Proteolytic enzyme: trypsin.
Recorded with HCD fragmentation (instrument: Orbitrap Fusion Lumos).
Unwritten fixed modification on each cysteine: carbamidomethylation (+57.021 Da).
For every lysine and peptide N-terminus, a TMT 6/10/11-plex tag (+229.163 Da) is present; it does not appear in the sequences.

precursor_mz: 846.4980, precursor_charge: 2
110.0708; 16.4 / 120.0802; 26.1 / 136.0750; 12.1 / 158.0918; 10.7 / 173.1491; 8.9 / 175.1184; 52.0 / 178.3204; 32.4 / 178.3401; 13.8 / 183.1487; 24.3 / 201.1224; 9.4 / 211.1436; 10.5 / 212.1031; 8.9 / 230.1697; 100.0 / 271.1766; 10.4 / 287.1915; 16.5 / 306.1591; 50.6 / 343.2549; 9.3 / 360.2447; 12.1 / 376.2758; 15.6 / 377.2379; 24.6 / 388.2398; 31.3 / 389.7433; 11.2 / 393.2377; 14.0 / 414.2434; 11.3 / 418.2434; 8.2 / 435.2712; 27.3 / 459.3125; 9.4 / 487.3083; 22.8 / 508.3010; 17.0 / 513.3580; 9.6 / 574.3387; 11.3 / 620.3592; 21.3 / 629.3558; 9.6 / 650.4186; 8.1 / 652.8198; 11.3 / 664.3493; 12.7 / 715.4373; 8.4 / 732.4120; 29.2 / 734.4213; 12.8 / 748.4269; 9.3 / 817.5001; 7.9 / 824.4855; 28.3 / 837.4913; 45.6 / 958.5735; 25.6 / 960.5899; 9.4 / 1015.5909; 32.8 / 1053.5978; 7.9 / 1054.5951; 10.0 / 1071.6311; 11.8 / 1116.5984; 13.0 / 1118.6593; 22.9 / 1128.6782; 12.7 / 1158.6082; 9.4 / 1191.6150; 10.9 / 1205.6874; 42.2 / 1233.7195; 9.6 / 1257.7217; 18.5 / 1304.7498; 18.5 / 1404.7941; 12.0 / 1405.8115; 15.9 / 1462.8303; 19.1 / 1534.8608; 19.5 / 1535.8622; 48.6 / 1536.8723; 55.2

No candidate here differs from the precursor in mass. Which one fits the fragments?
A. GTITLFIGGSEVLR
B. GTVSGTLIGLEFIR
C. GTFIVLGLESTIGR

Pick B, GTVSGTLIGLEFIR. The b and y ion matches total 6 for A, 18 for B and 5 for C.

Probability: 99%
Peak labels: {"cleaved tag": 230.1697, "y1": 175.1184, "prec-H2O^2": 837.4913, "y11": 1205.6874, "b9": 1015.5909, "b2": 388.2398, "b6": 732.4120, "y3": 435.2712, "F immonium": 120.0802, "b8": 958.5735, "y10": 1118.6593, "b3": 487.3083, "y12": 1304.7498, "b11": 1257.7217, "b1": 287.1915, "y13": 1405.8115, "y6": 734.4213, "b10": 1128.6782, "a2": 360.2447, "b12": 1404.7941, "b4": 574.3387, "y1-NH3": 158.0918, "y2-NH3": 271.1766, "internal TV": 201.1224, "y8": 960.5899, "a3": 459.3125, "y3-NH3": 418.2434}